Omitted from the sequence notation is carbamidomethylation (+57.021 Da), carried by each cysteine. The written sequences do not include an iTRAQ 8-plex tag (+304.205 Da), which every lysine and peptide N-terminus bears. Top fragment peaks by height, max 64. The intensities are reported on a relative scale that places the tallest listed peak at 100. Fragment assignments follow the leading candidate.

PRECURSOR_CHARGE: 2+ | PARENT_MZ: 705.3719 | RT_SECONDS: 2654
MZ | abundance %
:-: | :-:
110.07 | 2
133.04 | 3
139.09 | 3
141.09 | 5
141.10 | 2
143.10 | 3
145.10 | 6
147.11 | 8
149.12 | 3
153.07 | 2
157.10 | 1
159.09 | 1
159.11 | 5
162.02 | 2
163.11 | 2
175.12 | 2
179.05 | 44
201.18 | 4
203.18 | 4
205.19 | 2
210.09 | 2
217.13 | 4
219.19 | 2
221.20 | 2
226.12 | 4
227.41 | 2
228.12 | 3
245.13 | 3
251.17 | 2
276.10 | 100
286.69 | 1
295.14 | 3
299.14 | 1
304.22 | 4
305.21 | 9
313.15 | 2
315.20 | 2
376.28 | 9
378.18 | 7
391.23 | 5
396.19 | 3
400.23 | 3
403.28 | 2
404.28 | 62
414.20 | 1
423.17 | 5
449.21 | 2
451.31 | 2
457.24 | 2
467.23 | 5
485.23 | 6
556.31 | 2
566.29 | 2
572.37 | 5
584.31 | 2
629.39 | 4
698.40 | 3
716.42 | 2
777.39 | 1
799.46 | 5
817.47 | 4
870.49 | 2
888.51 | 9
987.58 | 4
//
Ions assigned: 276.10 = y2, 404.28 = b1, 179.05 = y1, 376.28 = a1, 888.51 = b7, 485.23 = internal PAGSTA, 799.46 = b6-H2O, 423.17 = y3, 572.37 = b3, 226.12 = internal PAG, 987.58 = b8, 217.13 = internal FP-CO, 629.39 = b4, 817.47 = b6, 698.40 = b5-H2O, 133.04 = imm C(cam), 245.13 = internal FP, 313.15 = internal PAGS, 870.49 = b7-H2O, 716.42 = b5, 414.20 = internal PAGST
First choice: VPAGSTAVFPC
Chance of being right: 0.99
Mods: only the fixed ones
Molecular formula: C56[13C]7H100N15[15N]O18S
Monoisotopic mass: 1408.7327 Da
Error: -2.5 ppm
Bond coverage: 9 of 10
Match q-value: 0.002
Observed mass: 1408.729 Da
Residues whose order the peaks leave open: P2-A3

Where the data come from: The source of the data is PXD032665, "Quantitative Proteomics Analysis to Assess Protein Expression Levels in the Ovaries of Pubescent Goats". Sample from Capra hircus. The sample: strain: Anhui white goat; material: ovary; itraq mix: prepubertal and pubertal ovaries. The digest was prepared with trypsin. MS instrument: Q Exactive HF.